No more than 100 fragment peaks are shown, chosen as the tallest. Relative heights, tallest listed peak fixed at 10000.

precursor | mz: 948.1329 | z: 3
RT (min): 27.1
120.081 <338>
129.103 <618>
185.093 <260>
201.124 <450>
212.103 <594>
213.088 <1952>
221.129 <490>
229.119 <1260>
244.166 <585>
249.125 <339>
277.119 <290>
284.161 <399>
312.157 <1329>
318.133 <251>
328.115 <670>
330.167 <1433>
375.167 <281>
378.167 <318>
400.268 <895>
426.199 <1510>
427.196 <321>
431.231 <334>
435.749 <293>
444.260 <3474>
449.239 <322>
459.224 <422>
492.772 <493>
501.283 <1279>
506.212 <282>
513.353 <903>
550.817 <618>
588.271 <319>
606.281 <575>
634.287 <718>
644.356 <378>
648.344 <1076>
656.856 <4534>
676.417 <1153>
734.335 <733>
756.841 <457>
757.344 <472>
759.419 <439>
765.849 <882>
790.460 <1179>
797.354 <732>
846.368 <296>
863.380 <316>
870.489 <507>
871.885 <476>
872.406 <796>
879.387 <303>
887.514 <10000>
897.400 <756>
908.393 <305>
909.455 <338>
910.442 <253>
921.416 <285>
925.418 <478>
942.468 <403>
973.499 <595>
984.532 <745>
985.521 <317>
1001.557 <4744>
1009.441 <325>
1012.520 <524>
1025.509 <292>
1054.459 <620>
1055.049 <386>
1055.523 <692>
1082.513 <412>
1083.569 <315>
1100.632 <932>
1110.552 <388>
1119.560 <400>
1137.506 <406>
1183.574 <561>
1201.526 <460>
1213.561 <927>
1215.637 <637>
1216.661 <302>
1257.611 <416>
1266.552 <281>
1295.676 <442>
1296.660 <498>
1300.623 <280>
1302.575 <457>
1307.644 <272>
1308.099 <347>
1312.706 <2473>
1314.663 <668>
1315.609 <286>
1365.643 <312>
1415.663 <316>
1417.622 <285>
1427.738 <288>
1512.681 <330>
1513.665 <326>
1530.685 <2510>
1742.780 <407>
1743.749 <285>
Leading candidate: LDTFEQYKGMTTDPDVNPNYIRPK (0.99)
PTMs: none; Monoisotopic mass: 2841.3643 Da; Precursor error: +4.4 ppm; Backbone bonds with an ion: 20 of 23; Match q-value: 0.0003; Source protein: Adenylylsulfate reductase subunit A (SAMN02745219_03058, A0A1M6L506); Specificity: one end was not made by the enzyme
Peak assignments: F immonium at 120.081; y1-18 at 129.103; int DP-28 at 185.093; a2 at 201.124; int NP at 212.103; int DP at 213.088; int TF-28 at 221.129; b2 at 229.119; y2 at 244.166; int TF at 249.125; int FE at 277.119; b3-18 at 312.157; int TTD at 318.133; int DPD at 328.115; b3 at 330.167; int PNY at 375.167; int TFE at 378.167; y3 at 400.268; int PDVN at 426.199; y7-17(2+) at 435.749; y7(2+) at 444.260; b4-18 at 459.224; y8-17(2+) at 492.772; y8(2+) at 501.283; y4 at 513.353; y9(2+) at 550.817; b5-18 at 588.271; b5 at 606.281; int PNYIR at 644.356; y11-17(2+) at 648.344; y11(2+) at 656.856; y5 at 676.417; b6 at 734.335; b13-18(2+) at 756.841; b13-18(2+)+i at 757.344; b13(2+) at 765.849; y6 at 790.460; b15-17(2+) at 863.380; y7-17 at 870.489; b15(2+) at 871.885; b7-18 at 879.387; y7 at 887.514; b7 at 897.400; y16(2+) at 909.455; y23(3+) at 910.442; b16(2+) at 921.416; y17(2+) at 973.499; y8-17 at 984.532; y8 at 1001.557; b9 at 1082.513; y9 at 1100.632; y19-17(2+) at 1110.552; y20(2+) at 1183.574; b10 at 1213.561; y11-17 at 1295.676; y22(2+) at 1307.644; y11 at 1312.706; b12 at 1415.663; y12 at 1427.738; b13-18 at 1512.681; b13-17 at 1513.665; b13 at 1530.685; b15 at 1742.780

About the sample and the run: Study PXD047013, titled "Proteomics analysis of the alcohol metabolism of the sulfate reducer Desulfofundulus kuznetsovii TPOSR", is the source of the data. Taxon: Desulfofundulus sp. TPOSR. Sample conditions: strain: TPOSR (DSM 110707); genome: GCF_011393055.1; material: cells; treatment: lactate (20 mM) as electron donor; time: mid-exponential phase. Proteolysis was carried out with trypsin. MS instrument: Orbitrap Exploris 480 | fragmentation: HCD.